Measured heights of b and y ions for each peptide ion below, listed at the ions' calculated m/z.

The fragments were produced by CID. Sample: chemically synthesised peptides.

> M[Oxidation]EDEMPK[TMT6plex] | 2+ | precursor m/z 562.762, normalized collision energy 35
277.09/0.080 = b2
376.28/0.230 = y1
392.11/0.070 = b3
424.72/0.020 = y5 2+
473.33/1.000 = y2
489.24/0.040 = y6 2+
521.15/0.180 = b4
604.37/0.150 = y3
652.20/0.440 = b5
733.41/0.050 = y4
749.25/0.020 = b6
848.44/0.070 = y5
977.48/0.010 = y6

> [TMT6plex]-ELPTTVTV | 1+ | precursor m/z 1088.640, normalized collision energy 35
359.21/0.150 = b1
472.30/0.460 = b2
569.35/0.030 = b3
617.35/0.090 = y6
670.40/0.130 = b4
730.43/0.100 = y7
771.45/0.520 = b5
870.51/1.000 = b6
971.56/0.610 = b7

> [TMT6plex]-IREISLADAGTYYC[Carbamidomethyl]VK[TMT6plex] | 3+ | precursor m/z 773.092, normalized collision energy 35
343.25/0.067 = b1
376.28/0.467 = y1
475.34/0.267 = y2
506.82/0.133 = b7 2+
564.33/1.000 = b8 2+
595.81/0.133 = y8 2+
599.85/0.200 = b9 2+
628.40/0.267 = b3
635.37/0.600 = y3
678.89/0.267 = b11 2+
741.48/0.667 = b4
745.38/0.200 = y11 2+
760.42/0.400 = b12 2+
798.44/0.467 = y4
841.95/0.333 = b13 2+
921.97/0.333 = b14 2+
941.60/0.067 = b6
961.50/0.133 = y5
971.50/0.267 = b15 2+
1119.57/0.133 = y7
1127.66/0.067 = b8
1190.61/0.267 = y8

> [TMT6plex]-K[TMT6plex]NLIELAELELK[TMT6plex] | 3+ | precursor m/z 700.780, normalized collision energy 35
351.24/0.030 = b2 2+
376.28/0.210 = y1
407.78/0.080 = b3 2+
464.32/0.140 = b4 2+
489.36/0.320 = y2
528.84/0.520 = b5 2+
585.39/0.370 = b6 2+
587.43/0.040 = b1
618.40/0.410 = y3
620.91/0.430 = b7 2+
643.89/0.040 = y9 2+
685.43/1.000 = b8 2+
731.49/0.260 = y4
741.97/0.510 = b9 2+
757.46/0.030 = y11 2+
806.49/0.720 = b10 2+
814.56/0.020 = b3
860.53/0.200 = y5
863.03/0.150 = b11 2+
927.64/0.040 = b4
931.57/0.150 = y6
1044.65/0.050 = y7
1056.68/0.030 = b5
1169.77/0.020 = b6
1173.69/0.040 = y8
1240.80/0.020 = b7
1286.78/0.010 = y9
1369.85/0.010 = b8

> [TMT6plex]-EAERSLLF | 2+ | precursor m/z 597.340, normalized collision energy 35
279.17/0.080 = y2
358.20/0.220 = b4 2+
359.21/0.170 = b1
392.25/0.040 = y3
401.72/0.270 = b5 2+
430.25/0.090 = b2
458.26/0.420 = b6 2+
479.29/0.030 = y4
514.80/1.000 = b7 2+
559.29/0.300 = b3
635.39/0.220 = y5
715.39/0.020 = b4
764.43/0.050 = y6
802.43/0.010 = b5
835.47/0.260 = y7
915.51/0.080 = b6
1028.59/0.050 = b7

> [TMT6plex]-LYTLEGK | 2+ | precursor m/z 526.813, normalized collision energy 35
204.13/0.330 = y2
333.18/0.050 = y3
343.25/0.060 = b1
446.26/0.040 = y4
506.32/0.110 = b2
547.31/0.010 = y5
607.37/0.200 = b3
710.37/0.170 = y6
720.45/0.290 = b4
849.49/1.000 = b5
906.51/0.240 = b6

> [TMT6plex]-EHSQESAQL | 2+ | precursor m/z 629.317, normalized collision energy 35
260.16/0.060 = y2
331.20/0.020 = y3
356.18/0.010 = b4 2+
359.21/0.010 = b1
418.23/0.020 = y4
420.71/0.090 = b5 2+
464.22/0.100 = b6 2+
496.27/0.080 = b2
499.74/0.190 = b7 2+
547.27/0.040 = y5
563.77/1.000 = b8 2+
583.30/0.040 = b3
675.33/0.010 = y6
711.36/0.060 = b4
762.36/0.020 = y7
840.40/0.100 = b5
927.44/0.070 = b6
998.47/0.240 = b7

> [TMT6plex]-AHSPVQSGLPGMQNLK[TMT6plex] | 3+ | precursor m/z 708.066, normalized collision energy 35
301.21/0.020 = b1
361.21/0.020 = b5 2+
376.28/0.250 = y1
425.24/0.120 = b6 2+
431.75/0.010 = y5 2+
438.27/0.030 = b2
460.27/0.030 = y6 2+
468.76/0.040 = b7 2+
489.36/0.130 = y2
497.27/0.390 = b8 2+
508.79/1.000 = y7 2+
525.30/0.050 = b3
553.81/0.760 = b9 2+
565.33/0.090 = y8 2+
593.84/0.040 = y9 2+
602.34/0.070 = b10 2+
603.40/0.200 = y3
622.35/0.030 = b4
630.85/0.150 = b11 2+
637.36/0.080 = y10 2+
696.37/0.170 = b12 2+
721.42/0.060 = b5
731.46/0.140 = y4
760.40/0.180 = b13 2+
799.45/0.020 = y13 2+
817.42/0.090 = b14 2+
849.48/0.040 = b6
862.50/0.050 = y5
873.96/0.150 = b15 2+
911.50/0.020 = y15 2+
919.52/0.060 = y6
936.51/0.010 = b7
993.53/0.030 = b8
1016.58/0.750 = y7
1106.62/0.500 = b9
1129.66/0.010 = y8
1186.68/0.030 = y9
1260.69/0.050 = b11

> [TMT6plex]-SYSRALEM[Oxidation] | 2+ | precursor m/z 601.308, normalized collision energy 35
295.10/0.040 = y2
317.20/0.020 = b1
362.20/0.060 = b4 2+
397.72/0.020 = b5 2+
454.26/0.140 = b6 2+
480.27/0.010 = b2
518.78/1.000 = b7 2+
567.30/0.040 = b3
635.32/0.010 = y5
723.40/0.010 = b4
885.41/0.040 = y7
907.52/0.150 = b6
1036.56/0.070 = b7

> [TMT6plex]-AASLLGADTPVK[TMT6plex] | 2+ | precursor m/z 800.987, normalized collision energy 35
301.21/0.070 = b1
372.24/0.100 = b2
376.28/0.210 = y1
458.77/0.140 = y7 2+
459.28/0.200 = b3
475.34/0.030 = y2
571.85/0.460 = y9 2+
572.40/0.710 = y3
673.44/1.000 = y4
685.44/0.470 = b5
742.47/0.260 = b6
788.47/0.100 = y5
813.50/0.100 = b7
859.51/0.120 = y6
916.53/0.430 = y7
928.53/0.870 = b8
1029.61/0.340 = y8
1142.70/0.070 = y9
1225.70/0.090 = b11
1229.73/0.090 = y10
1300.77/0.050 = y11

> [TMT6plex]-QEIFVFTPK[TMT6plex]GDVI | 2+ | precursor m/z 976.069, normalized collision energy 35
358.23/0.060 = b1
487.27/0.170 = b2
600.36/0.190 = b3
676.39/0.020 = y10 2+
747.42/0.270 = b4
760.48/0.040 = y5
774.96/0.070 = b9 2+
803.47/0.040 = b10 2+
846.49/0.280 = b5
857.53/0.330 = y6
860.99/1.000 = b11 2+
910.52/0.260 = b12 2+
958.58/0.210 = y7
993.56/0.120 = b6
1094.61/0.150 = b7
1105.65/0.210 = y8
1204.71/0.120 = y9
1351.78/0.160 = y10
1464.87/0.050 = y11
1593.91/0.040 = y12

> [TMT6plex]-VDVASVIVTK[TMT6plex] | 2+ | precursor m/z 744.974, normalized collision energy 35
329.24/0.130 = b1
376.28/0.320 = y1
444.27/1.000 = b2
473.81/0.010 = y7 2+
477.32/0.510 = y2
543.33/0.350 = b3
576.39/0.490 = y3
614.37/0.380 = b4
689.48/0.760 = y4
701.40/0.340 = b5
788.54/0.190 = y5
800.47/0.450 = b6
875.58/0.520 = y6
913.56/0.490 = b7
946.61/0.560 = y7
1012.62/0.410 = b8
1045.68/0.730 = y8
1113.67/0.100 = b9
1160.71/0.400 = y9

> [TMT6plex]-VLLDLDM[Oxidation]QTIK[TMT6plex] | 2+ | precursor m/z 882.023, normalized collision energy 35
329.24/0.260 = b1
376.28/0.430 = y1
442.32/0.280 = b2
489.36/0.150 = y2
490.77/0.020 = y6 2+
555.41/0.280 = b3
590.41/0.120 = y3
670.43/1.000 = b4
718.47/0.110 = y4
783.52/0.250 = b5
865.50/0.530 = y5
898.54/0.800 = b6
980.53/0.170 = y6
1045.58/0.060 = b7
1093.61/0.560 = y7
1173.64/0.100 = b8
1208.64/0.240 = y8
1274.69/0.090 = b9
1321.72/0.160 = y9
1387.77/0.190 = b10
1434.81/0.240 = y10

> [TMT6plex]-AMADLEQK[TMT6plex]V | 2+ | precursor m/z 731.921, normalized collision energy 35
301.21/0.322 = b1
432.25/0.085 = b2
475.34/0.068 = y2
503.28/0.068 = b3
516.30/1.000 = y7 2+
603.40/0.153 = y3
618.31/0.542 = b4
673.38/0.339 = b8 2+
845.53/0.407 = y5
860.44/0.153 = b6
960.56/0.085 = y6
988.50/0.051 = b7
1031.59/0.085 = y7
1162.63/0.102 = y8